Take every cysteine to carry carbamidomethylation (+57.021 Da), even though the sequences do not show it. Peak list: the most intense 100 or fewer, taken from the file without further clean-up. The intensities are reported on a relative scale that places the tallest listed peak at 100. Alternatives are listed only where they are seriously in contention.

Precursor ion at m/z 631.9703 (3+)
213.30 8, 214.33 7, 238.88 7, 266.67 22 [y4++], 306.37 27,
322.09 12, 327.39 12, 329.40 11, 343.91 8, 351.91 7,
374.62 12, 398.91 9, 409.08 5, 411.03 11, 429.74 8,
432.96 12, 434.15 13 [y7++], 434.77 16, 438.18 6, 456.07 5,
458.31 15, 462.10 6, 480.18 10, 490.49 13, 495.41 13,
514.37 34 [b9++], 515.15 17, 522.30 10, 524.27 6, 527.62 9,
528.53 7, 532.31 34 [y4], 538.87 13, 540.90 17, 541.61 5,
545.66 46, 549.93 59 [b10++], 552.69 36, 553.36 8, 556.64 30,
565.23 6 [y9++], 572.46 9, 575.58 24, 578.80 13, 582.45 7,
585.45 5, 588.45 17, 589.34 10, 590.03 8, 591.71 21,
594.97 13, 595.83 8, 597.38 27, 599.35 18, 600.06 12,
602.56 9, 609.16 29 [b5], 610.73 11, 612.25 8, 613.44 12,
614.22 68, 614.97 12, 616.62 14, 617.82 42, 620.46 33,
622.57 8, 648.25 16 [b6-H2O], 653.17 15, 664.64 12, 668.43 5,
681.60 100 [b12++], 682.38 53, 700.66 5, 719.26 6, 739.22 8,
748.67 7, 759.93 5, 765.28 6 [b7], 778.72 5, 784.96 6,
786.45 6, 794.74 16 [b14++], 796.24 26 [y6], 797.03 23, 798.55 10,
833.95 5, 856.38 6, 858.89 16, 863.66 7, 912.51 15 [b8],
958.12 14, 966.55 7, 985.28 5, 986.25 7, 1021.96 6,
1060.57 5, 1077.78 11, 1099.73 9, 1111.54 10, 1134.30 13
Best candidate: KTHNQGVFDAYTPEMR
Probability correct: 0.99
Modifications: none
Chemical formula: C82H124N24O26S
Theoretical neutral mass: 1892.8839 Da
Precursor mass error: +2.7 ppm
Bond coverage: 7 of 15
Stretches of unproven order: K1-Q5, G6-V7, Y11-T12, P13-E14, M15-R16

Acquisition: The sample was sourced from Trichococcus patagoniensis. Sample details: strain: DSM 18806T; material: cells; treatment: growth at 30 °C; extract: French press lysate, in-gel tryptic digest; fraction: gel slice b. Protease for the digest: trypsin. Instrument and fragmentation method: LTQ Orbitrap, CID. Fragment tolerance: 0.5 m/z.